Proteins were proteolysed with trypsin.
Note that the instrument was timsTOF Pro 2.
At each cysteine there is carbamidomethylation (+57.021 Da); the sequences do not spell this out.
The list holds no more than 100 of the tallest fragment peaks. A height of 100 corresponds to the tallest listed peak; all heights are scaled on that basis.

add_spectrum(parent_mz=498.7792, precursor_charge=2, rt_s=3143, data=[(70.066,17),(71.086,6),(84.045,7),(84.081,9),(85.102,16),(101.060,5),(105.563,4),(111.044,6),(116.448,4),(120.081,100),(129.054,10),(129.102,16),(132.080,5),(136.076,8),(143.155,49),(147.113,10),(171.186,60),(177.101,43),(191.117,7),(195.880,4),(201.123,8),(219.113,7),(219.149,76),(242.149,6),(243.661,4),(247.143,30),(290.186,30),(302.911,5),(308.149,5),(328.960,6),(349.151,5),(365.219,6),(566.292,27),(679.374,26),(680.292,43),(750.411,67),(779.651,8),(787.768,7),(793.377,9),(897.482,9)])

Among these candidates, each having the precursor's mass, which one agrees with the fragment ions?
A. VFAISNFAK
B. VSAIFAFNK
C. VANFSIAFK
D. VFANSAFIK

VFAISNFAK, listed as A. Matched b and y ions by option: 7 for A, 2 for B, 3 for C and 5 for D.

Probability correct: 0.99
Peak identities:
84.081	imm K-NH3
120.081	imm F
129.102	y1-H2O
147.113	y1
191.117	internal FA-CO
201.123	y2-NH3
219.113	internal FA
219.149	a2
247.143	b2
290.186	a3
349.151	internal SNF
365.219	y3
566.292	y5
679.374	y6
750.411	y7
897.482	y8